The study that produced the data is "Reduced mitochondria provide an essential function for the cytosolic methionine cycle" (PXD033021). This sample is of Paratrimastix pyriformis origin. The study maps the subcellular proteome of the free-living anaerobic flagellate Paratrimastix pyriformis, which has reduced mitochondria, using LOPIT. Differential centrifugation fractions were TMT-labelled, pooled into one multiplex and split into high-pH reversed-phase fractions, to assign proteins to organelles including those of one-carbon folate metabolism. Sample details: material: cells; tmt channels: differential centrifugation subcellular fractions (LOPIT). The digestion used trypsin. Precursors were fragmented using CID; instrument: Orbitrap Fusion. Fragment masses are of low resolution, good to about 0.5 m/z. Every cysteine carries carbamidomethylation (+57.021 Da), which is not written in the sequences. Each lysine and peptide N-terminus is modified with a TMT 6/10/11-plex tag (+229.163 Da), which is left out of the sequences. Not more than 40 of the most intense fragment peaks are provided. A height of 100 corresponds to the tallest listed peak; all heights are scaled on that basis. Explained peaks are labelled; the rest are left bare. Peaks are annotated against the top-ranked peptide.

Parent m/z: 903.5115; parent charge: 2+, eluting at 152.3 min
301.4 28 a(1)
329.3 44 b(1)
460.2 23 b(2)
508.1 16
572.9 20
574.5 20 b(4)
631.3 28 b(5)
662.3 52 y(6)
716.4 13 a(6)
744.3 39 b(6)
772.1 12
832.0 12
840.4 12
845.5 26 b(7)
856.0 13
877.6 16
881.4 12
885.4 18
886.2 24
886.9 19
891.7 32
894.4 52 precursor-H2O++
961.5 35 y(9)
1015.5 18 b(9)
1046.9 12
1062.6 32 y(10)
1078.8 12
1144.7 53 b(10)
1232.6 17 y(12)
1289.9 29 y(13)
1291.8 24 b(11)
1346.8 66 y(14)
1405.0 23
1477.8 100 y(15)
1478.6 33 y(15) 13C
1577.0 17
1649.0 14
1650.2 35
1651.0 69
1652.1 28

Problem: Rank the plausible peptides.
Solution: VMGGGLTGLEFLVGAR
Posterior probability: 99%

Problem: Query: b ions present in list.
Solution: b1, b2, b4, b5, b6, b7, b9, b10 and b11.

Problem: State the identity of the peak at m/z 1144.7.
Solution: mz=1144.7; ion=b(10); description=the first 10 residues (VMGGGLTGLE), charge 1+

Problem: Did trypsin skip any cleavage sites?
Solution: No.